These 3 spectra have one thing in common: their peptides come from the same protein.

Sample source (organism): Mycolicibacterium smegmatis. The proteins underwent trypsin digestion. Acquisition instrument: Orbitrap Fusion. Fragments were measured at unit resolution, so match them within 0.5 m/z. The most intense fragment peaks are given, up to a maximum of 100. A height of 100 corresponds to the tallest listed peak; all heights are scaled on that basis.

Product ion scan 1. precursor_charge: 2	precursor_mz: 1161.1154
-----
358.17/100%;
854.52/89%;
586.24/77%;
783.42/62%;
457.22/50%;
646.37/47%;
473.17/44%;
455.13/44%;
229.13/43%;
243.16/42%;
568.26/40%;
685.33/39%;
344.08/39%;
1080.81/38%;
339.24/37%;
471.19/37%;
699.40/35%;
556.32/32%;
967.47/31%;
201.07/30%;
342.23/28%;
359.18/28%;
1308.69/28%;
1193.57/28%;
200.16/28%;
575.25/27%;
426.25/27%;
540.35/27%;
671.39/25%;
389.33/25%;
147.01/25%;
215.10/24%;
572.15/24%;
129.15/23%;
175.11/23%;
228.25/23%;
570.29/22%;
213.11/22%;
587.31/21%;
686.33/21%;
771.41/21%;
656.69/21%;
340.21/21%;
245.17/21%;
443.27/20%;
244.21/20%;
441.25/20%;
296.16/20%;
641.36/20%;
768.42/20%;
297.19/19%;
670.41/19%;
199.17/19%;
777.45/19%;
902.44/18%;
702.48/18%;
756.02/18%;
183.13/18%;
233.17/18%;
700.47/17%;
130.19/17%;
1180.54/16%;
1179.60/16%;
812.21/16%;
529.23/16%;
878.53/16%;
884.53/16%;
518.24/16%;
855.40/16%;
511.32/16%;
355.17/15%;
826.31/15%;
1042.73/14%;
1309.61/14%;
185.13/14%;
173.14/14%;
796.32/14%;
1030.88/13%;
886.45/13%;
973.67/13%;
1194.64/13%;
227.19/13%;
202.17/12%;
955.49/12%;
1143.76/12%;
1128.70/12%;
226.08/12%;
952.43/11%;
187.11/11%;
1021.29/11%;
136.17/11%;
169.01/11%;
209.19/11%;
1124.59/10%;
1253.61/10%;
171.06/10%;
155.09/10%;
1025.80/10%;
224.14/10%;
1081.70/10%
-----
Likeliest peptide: LEDLDLVSQDLLIAHAGELEK [99%]
Assignments: y1-H2O = 129.15, y1 = 147.01, a2 = 215.10, b2 = 243.16, b3 = 358.17, b3 13C = 359.18, y3 = 389.33, a4 = 443.27, b4 = 471.19, y4 = 518.24, b5-H2O = 568.26, y5 = 575.25, b5 = 586.24, b5 13C = 587.31, y6 = 646.37, a6 = 671.39, b6 = 699.40, b6 13C = 700.47, y7 = 783.42, y8 = 854.52, y8 13C = 855.40, y9 = 967.47, y10 = 1080.81, y10 13C = 1081.70, b10 = 1128.70, y11 = 1193.57, y11 13C = 1194.64, y12 = 1308.69, y12 13C = 1309.61

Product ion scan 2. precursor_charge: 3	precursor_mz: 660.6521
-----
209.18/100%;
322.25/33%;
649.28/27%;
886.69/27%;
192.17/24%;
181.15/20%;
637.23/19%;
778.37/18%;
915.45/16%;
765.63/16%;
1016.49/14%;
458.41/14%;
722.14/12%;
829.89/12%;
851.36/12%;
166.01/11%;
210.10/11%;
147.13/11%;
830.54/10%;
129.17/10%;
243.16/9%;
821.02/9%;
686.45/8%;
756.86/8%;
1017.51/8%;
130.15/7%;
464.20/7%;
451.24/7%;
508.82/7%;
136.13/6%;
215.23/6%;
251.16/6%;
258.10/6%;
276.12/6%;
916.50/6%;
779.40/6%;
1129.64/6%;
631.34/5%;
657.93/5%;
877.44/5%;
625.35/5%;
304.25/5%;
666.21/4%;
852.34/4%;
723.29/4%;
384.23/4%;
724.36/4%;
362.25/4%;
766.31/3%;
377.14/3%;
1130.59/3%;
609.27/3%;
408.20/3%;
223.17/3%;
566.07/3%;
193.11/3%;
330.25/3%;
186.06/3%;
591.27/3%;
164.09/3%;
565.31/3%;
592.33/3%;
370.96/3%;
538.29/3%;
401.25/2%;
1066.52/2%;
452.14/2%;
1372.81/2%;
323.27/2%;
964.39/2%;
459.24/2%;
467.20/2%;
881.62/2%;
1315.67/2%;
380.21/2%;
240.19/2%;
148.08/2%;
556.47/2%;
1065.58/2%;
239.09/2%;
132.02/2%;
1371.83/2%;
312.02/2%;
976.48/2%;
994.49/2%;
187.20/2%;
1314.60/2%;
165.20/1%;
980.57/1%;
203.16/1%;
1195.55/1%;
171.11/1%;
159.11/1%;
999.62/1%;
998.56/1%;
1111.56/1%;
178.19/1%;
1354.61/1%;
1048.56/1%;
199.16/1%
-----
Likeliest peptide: AHLESAGGQLTHEGQSTEK [99%]
Assignments: y1-H2O = 129.17, y1 = 147.13, a2 = 181.15, b2 = 209.18, y2 = 276.12, b3-H2O = 304.25, b3 = 322.25, b8++ = 362.25, y3 = 377.14, b4 = 451.24, b4 13C = 452.14, y8++ = 458.41, y4 = 464.20, y9++ = 508.82, b5 = 538.29, y10++ = 565.31, b6 = 609.27, y6-H2O = 631.34, y18+++ = 637.23, y6 = 649.28, y13++ = 686.45, y14++ = 722.14, y15++ = 765.63, y7 = 778.37, y7 13C = 779.40, y16-H2O++ = 821.02, y16++ = 829.89, b9 = 851.36, b9 13C = 852.34, y17++ = 886.69, y8 = 915.45, y8 13C = 916.50, y9 = 1016.49, y9 13C = 1017.51, b11 = 1065.58, y10 = 1129.64, y10 13C = 1130.59

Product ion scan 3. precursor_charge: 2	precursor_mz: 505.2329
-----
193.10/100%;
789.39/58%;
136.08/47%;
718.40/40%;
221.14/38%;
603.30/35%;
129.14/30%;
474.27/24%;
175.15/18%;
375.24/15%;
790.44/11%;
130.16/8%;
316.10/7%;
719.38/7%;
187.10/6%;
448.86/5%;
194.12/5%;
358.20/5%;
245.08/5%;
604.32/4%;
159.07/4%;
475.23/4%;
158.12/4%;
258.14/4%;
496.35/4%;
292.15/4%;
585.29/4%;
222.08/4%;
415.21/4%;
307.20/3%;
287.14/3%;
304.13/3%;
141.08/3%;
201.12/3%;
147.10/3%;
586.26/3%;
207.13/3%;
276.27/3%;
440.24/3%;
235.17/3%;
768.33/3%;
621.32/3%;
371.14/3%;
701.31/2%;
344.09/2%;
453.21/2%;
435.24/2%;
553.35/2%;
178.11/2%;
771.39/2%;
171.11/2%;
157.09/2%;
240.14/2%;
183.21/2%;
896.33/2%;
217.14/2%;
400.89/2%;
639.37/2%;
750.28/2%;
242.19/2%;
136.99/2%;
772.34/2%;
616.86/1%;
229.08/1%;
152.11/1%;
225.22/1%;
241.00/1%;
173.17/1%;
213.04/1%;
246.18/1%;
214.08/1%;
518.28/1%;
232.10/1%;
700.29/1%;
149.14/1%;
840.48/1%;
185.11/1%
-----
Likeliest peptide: GYADEVAER [99%]
Assignments: Y immonium = 136.08, y1-NH3 = 158.12, y1 = 175.15, a2 = 193.10, b2 = 221.14, y2-NH3 = 287.14, b3 = 292.15, y2 = 304.13, y3-NH3 = 358.20, y3 = 375.24, y4 = 474.27, y4 13C = 475.23, precursor-H2O++ = 496.35, y5-H2O = 585.29, y5 = 603.30, y5 13C = 604.32, y6-NH3 = 701.31, y6 = 718.40, y6 13C = 719.38, y7-H2O = 771.39, y7 = 789.39, y7 13C = 790.44

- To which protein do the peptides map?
  DNA protection during starvation protein (dps, A0R692).

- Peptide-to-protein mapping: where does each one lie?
  GYADEVAER (63-71), LEDLDLVSQDLLIAHAGELEK (127-147), AHLESAGGQLTHEGQSTEK (154-172).

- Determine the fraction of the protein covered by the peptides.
  The coverage comes to 49 of 183 residues, or 27%.